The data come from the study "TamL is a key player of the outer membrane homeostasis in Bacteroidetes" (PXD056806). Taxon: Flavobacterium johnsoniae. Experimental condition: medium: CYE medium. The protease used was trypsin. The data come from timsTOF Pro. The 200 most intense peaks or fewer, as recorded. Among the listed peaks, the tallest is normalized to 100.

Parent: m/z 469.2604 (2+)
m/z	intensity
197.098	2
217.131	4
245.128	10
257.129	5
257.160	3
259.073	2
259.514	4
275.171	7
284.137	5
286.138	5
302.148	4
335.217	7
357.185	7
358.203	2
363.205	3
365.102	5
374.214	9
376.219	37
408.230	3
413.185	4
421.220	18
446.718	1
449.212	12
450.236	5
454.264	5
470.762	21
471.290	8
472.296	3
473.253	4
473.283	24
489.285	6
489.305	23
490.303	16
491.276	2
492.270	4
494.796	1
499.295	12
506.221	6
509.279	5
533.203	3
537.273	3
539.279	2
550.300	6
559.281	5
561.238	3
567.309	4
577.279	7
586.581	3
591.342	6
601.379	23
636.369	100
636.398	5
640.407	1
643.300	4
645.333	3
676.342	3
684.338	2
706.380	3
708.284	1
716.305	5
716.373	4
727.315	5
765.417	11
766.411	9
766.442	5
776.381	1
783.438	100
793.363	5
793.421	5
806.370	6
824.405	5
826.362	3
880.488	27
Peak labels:
275.171  y2 +QK
376.219  y3 +T
489.305  y4 +L
636.369  y5 +F
783.438  y6 +F
880.488  y7 +P
302.148  b3 +GPF
449.212  b4 +F
257.160  y2-H2O
358.203  y3-H2O
471.290  y4-H2O
765.417  y6-H2O
766.411  y6-NH3
284.137  b3-H2O
645.333  b6-H2O
421.220  a4
217.131  internal PF-CO
245.128  internal PF
408.230  internal FFL
472.296  y4-H2O M+1
Best match: GPFFLTQK
Confidence: high, 99%
Modified residues: none; Elemental formula: C46H68N10O11; Mass error: -0.7 ppm; Matched intensity: 57%; Bond coverage: 6 of 7; Measured neutral mass: 936.506 Da; Stretches of unproven order: Q7-K8